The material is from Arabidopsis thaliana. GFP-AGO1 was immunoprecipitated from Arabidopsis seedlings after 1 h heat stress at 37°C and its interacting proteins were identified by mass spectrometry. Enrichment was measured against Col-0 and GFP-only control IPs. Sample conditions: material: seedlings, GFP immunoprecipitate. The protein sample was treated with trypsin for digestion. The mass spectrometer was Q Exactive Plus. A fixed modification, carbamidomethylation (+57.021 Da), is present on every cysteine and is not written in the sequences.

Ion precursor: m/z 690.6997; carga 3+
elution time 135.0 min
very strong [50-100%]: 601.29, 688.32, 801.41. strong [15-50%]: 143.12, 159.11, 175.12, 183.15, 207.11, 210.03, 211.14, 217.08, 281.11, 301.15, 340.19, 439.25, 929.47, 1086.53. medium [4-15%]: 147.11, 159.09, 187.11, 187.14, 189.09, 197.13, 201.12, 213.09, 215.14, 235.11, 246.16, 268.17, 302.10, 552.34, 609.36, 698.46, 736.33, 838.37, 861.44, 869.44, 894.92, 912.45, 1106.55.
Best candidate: GLPLEVITNGFQISPEEAR, probability 0.90
Mods: none | Share of listed intensity explained: 62% | Bonds covered: 8 of 18 | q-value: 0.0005 | Neutral mass: 2069.077 Da | Residues the ladder does not order: G1-P3, L4-V6, I7-F11, P15-E17
Labelled peaks: a2 at 143.12; y1 at 175.12; int. LP-28 at 183.15; int. IT-28 at 187.14; int. IT-18 at 197.13; int. IS at 201.12; int. LP at 211.14; int. IT at 215.14; y2 at 246.16; b3 at 268.17; y5(2+) at 301.15; int. PLE at 340.19; int. PLEV at 439.25; int. PLEVI at 552.34; y5 at 601.29; b6 at 609.36; y6 at 688.32; y7 at 801.41; y8-17 at 912.45; y8 at 929.47